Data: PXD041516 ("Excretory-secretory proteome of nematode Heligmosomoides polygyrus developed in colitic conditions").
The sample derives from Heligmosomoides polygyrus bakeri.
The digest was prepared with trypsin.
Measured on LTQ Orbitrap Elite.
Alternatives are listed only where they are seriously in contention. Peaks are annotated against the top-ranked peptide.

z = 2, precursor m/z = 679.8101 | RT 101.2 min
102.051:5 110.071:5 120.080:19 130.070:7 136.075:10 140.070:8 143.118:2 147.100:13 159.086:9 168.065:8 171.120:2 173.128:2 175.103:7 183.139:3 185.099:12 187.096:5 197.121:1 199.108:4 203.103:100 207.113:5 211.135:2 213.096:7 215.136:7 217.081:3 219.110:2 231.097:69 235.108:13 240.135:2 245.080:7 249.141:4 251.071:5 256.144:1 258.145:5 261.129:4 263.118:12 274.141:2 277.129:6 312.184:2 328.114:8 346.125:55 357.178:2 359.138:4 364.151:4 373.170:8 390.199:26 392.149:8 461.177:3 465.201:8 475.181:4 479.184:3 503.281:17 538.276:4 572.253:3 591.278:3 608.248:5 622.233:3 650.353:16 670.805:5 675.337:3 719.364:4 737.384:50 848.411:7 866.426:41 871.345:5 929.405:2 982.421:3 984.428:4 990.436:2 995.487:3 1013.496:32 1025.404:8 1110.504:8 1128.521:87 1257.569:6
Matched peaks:
| m/z | ion |
|---|---|
| 390.199 | y3 |
| 503.281 | y4 |
| 650.353 | y5 |
| 737.384 | y6 |
| 866.426 | y7 |
| 1013.496 | y8 |
| 1128.521 | y9 |
| 1257.569 | y10 |
| 231.097 | b2 |
| 346.125 | b3 |
| 622.233 | b5 |
| 258.145 | y2-H2O |
| 373.170 | y3-NH3 |
| 848.411 | y7-H2O |
| 995.487 | y8-H2O |
| 1110.504 | y9-H2O |
| 328.114 | b3-H2O |
| 475.181 | b4-H2O |
| 203.103 | a2 |
| 670.805 | parent-H2O^2 |
| 207.113 | internal-SF-CO |
| 217.081 | internal-ES |
| 235.108 | internal-SF |
| 357.178 | internal-LNE |
| 364.151 | internal-FES |
| 120.080 | Imm-F |
First choice: TEDFESFLNEK (0.99)
PTMs: none | Molecular formula: C60H87N13O23 | Calculated mass: 1357.6038 Da | Precursor error: +1.4 ppm | Explained intensity: 71% | Backbone bonds with an ion: 8 of 10 | Taxon: Heligmosomoides polygyrus | Stretches of unproven order: N9-K11